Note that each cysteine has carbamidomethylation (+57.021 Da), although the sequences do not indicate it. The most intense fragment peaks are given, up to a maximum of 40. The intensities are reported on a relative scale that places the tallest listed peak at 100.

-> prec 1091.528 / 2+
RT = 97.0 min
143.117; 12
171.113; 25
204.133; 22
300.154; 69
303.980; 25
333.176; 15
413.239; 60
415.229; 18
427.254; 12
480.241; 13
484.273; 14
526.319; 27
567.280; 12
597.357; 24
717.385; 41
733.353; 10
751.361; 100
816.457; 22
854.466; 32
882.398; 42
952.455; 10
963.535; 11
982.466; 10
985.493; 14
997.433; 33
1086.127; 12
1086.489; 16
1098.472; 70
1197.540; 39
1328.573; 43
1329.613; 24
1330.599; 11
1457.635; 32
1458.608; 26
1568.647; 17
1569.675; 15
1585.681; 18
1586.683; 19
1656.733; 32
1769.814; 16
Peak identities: [(204.133, "y2 +GK"), (333.176, "y3 +E"), (480.241, "y4 +F"), (567.280, "y5 +S"), (751.361, "y7 +PS"), (882.398, "y8 +M"), (997.433, "y9 +D"), (1098.472, "y10 +T"), (1197.540, "y11 +V"), (1328.573, "y12 +M"), (1457.635, "y13 +E"), (1585.681, "y14 +Q"), (1656.733, "y15 +A"), (1769.814, "y16 +L"), (171.113, "b2 +AV"), (300.154, "b3 +E"), (413.239, "b4 +I"), (526.319, "b5 +L"), (597.357, "b6 +A"), (854.466, "b8 +QE"), (985.493, "b9 +M"), (733.353, "y7-18"), (1568.647, "y14-17"), (143.117, "a2"), (427.254, "internal-EILA"), (1586.683, "y14 M+1")]
Ranking:
1) AVEILAQEMVTDMPSSFEGK - confident, 99%
Modifications: none; Molecular formula: C94H152N22O33S2; Calculated monoisotopic mass: 2181.0334 Da; Intensity explained: 76%; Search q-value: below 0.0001; Source protein: Sterol carrier protein 2 (SCP2, P07857); Species: Bos taurus; Order not shown by the fragments: A1-V2, P14-S15, G19-K20

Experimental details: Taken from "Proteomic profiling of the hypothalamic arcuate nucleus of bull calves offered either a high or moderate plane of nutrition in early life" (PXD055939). The sample material stems from Bos taurus. Recorded for this sample: material: hypothalamic arcuate nucleus. The protease used was trypsin. Fragmentation: HCD; instrument: Q Exactive HF.